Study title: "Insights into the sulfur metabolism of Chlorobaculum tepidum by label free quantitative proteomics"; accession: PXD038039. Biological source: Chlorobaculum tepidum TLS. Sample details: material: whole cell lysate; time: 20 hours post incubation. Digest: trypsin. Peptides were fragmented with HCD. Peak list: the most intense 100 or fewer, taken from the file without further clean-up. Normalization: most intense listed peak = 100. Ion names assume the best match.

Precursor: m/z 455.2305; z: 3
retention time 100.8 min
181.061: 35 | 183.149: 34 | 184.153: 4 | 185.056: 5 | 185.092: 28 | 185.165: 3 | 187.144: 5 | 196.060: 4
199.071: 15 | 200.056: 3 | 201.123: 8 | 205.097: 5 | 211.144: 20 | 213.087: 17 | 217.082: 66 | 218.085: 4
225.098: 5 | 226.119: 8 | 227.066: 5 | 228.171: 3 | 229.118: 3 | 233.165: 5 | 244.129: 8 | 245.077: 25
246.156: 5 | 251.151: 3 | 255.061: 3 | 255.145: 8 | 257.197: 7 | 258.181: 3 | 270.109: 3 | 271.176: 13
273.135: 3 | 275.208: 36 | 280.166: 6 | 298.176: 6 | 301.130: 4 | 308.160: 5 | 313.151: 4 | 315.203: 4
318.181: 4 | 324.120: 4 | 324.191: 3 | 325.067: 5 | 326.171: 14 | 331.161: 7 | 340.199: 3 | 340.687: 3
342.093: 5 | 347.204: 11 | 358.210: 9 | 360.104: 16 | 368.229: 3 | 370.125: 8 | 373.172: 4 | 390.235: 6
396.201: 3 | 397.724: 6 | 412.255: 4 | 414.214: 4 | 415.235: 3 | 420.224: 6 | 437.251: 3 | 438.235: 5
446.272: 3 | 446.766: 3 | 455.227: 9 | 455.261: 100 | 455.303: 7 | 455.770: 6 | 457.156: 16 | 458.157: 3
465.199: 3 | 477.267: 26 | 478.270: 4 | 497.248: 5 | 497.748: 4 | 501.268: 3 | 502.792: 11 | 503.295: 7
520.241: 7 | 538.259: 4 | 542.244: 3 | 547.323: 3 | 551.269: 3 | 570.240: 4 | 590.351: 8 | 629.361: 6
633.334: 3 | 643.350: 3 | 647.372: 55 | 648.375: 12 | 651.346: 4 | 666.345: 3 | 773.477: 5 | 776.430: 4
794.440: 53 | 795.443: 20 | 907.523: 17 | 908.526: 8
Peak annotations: 217.08 is a2, 647.37 is y6, 794.44 is y7, 275.21 is y2, 183.15 is internal-PL-CO, 185.09 is internal-DP-CO, 477.27 is y4, 245.08 is b2, 211.14 is internal-PL, 795.44 is y7 iso1, 213.09 is internal-DP, 907.52 is y8, 360.10 is b3, 457.16 is b4, 326.17 is internal-DPL, 648.38 is y6 iso1, 502.79 is y9++, 358.21 is internal-PLF, 455.23 is parent+++, 201.12 is internal-LS, 908.53 is y8 iso1, 244.13 is internal-DK, 590.35 is y5, 257.20 is y2-H2O, 503.30 is y9++ iso1, 331.16 is internal-SDK, 629.36 is y6-H2O, 390.24 is y3, 397.72 is y7++, 342.09 is b3-H2O, 205.10 is internal-FG, 227.07 is b2-H2O, 313.15 is internal-SDK-H2O, 373.17 is internal-GLSD, 776.43 is y7-H2O, 318.18 is internal-LFG, 184.15 is internal-PL-CO iso1, 218.09 is a2 iso1, 478.27 is y4 iso1, 570.24 is b5, 324.19 is y6++, 258.18 is y2-NH3, 458.16 is b4 iso1, 542.24 is a5, 415.24 is internal-PLFG
Candidate: DEDPLFGLSDKK
Chance of being right: 0.99
Could also be: none close
Chemical formula: C60H94N14O22
Theoretical neutral mass: 1362.6667 Da
Explained intensity: 61%
Bond coverage: 9 of 11
Protein: Uncharacterized protein (CT1920, Q8KB69)
Species: Chlorobaculum tepidum
Precursor neutral mass: 1362.670 Da